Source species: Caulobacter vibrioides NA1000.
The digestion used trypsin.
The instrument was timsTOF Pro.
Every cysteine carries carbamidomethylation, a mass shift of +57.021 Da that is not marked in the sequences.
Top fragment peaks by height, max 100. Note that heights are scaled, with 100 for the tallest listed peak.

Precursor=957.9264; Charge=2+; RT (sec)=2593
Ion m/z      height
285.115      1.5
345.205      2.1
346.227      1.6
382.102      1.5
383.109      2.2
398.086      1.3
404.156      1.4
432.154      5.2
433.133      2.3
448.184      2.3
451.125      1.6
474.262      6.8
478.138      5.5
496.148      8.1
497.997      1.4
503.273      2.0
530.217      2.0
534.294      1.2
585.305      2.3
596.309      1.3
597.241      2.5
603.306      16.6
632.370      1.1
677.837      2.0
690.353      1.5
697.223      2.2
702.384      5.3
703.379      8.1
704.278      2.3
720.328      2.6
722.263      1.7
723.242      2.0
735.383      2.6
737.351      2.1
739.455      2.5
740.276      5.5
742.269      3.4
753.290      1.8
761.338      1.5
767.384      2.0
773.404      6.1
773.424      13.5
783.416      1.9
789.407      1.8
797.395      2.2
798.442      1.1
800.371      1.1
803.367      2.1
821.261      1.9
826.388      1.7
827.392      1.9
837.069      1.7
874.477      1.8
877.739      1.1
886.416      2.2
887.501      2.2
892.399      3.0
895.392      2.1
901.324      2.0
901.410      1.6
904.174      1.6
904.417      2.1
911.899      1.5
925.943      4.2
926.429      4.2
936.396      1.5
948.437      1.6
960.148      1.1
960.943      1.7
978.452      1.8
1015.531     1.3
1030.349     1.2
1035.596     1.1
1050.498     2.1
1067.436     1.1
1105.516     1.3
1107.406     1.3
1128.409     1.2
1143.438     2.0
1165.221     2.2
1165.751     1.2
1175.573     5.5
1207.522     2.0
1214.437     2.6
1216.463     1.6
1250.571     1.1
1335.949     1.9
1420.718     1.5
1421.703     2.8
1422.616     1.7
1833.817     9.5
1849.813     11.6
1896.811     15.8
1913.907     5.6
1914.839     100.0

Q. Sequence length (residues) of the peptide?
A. Number of residues: 16.

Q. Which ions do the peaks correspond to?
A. 432.154: b4-CH4SO; 474.262: y4; 478.138: b4-H2O; 496.148: b4; 585.305: y5-H2O; 603.306: y5; 702.384: y6; 722.263: b6-H2O; 723.242: b6-NH3; 740.276: b6; 767.384: y13 2+; 773.424: y7; 1015.531: y9; 1175.573: y10; 1914.839: parent

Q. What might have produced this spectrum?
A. M[Oxidation]SM[Oxidation]NPFCEIAVEEAVR
Probability correct: 0.99
Other candidates: nothing close

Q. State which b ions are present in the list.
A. b4 and b6.